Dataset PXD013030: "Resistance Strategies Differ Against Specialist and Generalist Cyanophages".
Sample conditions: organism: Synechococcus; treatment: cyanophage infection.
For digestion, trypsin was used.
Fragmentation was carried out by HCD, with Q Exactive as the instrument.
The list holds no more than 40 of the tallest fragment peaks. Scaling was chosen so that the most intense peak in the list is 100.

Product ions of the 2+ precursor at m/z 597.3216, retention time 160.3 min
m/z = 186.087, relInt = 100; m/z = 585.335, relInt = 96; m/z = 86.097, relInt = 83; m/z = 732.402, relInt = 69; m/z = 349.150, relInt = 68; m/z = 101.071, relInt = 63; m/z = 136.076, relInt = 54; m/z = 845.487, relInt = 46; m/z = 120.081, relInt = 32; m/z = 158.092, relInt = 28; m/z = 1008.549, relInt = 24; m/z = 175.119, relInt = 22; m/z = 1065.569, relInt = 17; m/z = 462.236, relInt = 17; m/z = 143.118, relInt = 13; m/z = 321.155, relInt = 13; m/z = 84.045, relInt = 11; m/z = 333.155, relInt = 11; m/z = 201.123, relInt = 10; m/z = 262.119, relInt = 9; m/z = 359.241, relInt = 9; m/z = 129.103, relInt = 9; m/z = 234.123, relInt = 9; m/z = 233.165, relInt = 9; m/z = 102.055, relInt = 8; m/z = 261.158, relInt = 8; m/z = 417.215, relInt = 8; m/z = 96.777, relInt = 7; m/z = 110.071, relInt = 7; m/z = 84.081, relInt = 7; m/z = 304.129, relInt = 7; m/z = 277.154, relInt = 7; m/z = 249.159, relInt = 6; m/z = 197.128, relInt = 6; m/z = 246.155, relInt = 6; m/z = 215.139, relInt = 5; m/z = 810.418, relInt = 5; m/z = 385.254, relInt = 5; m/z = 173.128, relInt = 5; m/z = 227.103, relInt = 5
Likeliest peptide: [+57.0215]-AGYLFPEIAR 90%
Mods: carbamidomethylation on the N-terminus | Elemental formula: C56H84N14O15 | Calculated mass: 1192.6241 Da | Mass error: +3.8 ppm | Share of listed intensity explained: 87% | Cleavages seen: 8 of 9 | Observed mass: 1192.629 Da
Peak annotations: imm. E-H2O 84.045, imm. L/I 86.097, a1 101.071, imm. E 102.055, imm. F 120.081, imm. Y 136.076, a2 158.092, y1 175.119, b2 186.087, PE internal 227.103, LF-CO internal 233.165, y2 246.155, YL-CO internal 249.159, LF internal 261.158, YL internal 277.154, a3 321.155, b3 349.150, y3 359.241, b4 462.236, y5 585.335, y6 732.402, y7 845.487, y8 1008.549, y9 1065.569